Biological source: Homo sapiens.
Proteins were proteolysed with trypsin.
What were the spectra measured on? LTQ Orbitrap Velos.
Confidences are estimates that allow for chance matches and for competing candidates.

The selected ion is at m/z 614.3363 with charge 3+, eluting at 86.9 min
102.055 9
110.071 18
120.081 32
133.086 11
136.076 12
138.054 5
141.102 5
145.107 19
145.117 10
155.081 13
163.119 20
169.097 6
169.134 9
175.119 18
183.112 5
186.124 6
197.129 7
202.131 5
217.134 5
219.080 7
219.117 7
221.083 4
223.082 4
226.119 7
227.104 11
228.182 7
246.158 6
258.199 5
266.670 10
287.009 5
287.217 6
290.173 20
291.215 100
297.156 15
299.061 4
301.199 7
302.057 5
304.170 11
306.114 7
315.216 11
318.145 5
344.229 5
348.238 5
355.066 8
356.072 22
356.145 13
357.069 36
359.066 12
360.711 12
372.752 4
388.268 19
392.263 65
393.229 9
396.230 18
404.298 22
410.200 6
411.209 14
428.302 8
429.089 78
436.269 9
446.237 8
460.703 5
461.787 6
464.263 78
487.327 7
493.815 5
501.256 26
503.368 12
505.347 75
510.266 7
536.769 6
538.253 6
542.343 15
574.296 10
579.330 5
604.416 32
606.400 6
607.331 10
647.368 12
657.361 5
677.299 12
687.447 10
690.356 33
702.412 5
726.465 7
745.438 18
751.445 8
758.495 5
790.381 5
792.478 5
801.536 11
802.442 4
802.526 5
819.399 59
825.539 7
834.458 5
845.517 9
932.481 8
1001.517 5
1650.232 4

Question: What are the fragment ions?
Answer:
m/z 291.22: y1
m/z 392.26: y2
m/z 505.35: y3
m/z 604.42: y4
m/z 751.45: y5
m/z 246.16: b1
m/z 393.23: b2
m/z 464.26: b3
m/z 690.36: b5
m/z 819.40: b6
m/z 932.48: b7
m/z 758.50: y6-CH4SO
m/z 845.52: y7-CH4SO
m/z 1001.52: b8-H2O
m/z 436.27: a3
m/z 306.11: int. SAM(ox)
m/z 356.15: int. PEE
m/z 102.06: imm E
m/z 120.08: imm F

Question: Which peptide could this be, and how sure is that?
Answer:
#1 (itraq4)-TFAPEEISAM(ox)VLTK(itraq4) (confidence 99%)